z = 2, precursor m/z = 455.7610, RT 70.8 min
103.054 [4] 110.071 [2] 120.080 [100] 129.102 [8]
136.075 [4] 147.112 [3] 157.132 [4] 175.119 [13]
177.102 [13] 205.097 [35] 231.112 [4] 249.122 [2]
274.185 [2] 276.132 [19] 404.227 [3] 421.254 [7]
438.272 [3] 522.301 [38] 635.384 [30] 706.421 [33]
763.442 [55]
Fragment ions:
120.080,immonium F
175.119,y(1)
177.102,a(2)
205.097,b(2)
231.112,int. TF-H2O
249.122,int. TF
274.185,y(2)
276.132,b(3)
404.227,y(3)-NH3
421.254,y(3)
522.301,y(4)
635.384,y(5)
706.421,y(6)
763.442,y(7)
Putative peptide: FGALTFVR (0.99)
Mods: none | Elemental formula: C44H67N11O10 | Mass error: +0.2 ppm | Source protein: Elongation factor G 2 (fusA2, Q9KPM5) | Residues: 320-327 | Species: Vibrio cholerae

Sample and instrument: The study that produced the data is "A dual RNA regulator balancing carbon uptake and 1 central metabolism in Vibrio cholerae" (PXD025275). Organism of origin: Vibrio cholerae O1 biovar El Tor str. N16961. Sample details: material: cell lysate immunoprecipitate; genotype: wild type with SPA-tagged vcdP over-expression plasmid; treatment: anti-FLAG pull-down; medium: LB; time: mid-log phase. Protein cleavage by trypsin. Note that the data were acquired on Q Exactive Plus with HCD fragmentation.